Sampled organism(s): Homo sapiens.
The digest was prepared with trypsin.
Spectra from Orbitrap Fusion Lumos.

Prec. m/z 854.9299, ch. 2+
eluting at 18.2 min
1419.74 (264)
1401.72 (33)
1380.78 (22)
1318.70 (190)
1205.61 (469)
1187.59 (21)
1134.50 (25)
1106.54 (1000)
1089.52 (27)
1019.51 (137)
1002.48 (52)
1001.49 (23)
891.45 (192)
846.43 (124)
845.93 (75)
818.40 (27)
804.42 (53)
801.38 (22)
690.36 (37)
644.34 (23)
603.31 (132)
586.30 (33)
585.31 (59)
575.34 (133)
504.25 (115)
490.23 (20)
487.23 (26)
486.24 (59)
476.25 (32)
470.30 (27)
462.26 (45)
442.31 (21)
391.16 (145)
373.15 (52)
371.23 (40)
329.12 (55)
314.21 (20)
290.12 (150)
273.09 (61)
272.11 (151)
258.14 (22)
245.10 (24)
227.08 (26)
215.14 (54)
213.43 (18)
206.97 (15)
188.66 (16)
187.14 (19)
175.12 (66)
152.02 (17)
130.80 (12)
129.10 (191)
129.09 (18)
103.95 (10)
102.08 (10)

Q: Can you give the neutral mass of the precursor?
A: It is 1707.845 Da, since (m/z − 1.00728) × 2 gives that value.

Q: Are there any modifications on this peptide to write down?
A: Yes, it bears carboxymethylation on C1.

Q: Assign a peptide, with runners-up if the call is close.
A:
1) C(cm)KTLVSQSNDLSSLR: 0.99

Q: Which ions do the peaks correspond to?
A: 175.12 y1 | 462.26 y4 | 575.34 y5 | 804.42 y7 | 891.45 y8 | 1019.51 y9 | 1106.54 y10 | 1205.61 y11 | 1318.70 y12 | 1419.74 y13 | 290.12 b2 | 391.16 b3 | 504.25 b4 | 603.31 b5 | 690.36 b6 | 818.40 b7 | 1134.50 b10 | 1089.52 y10-NH3 | 1187.59 y11-H2O | 1401.72 y13-H2O | 272.11 b2-H2O | 273.09 b2-NH3 | 373.15 b3-H2O | 486.24 b4-H2O | 487.23 b4-NH3 | 585.31 b5-H2O | 586.30 b5-NH3 | 801.38 b7-NH3 | 476.25 a4 | 845.93 p-H2O++ | 846.43 p-NH3++ | 187.14 TL-CO internal | 215.14 TL internal | 314.21 TLV internal

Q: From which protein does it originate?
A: Sperm acrosome-associated protein 9 (SPACA9, Q96E40), residues 100 to 114.

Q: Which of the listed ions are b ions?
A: b2, b3, b4, b5, b6, b7 and b10.

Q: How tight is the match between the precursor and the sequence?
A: The error is -0.5 ppm relative to the theoretical m/z of 854.9304.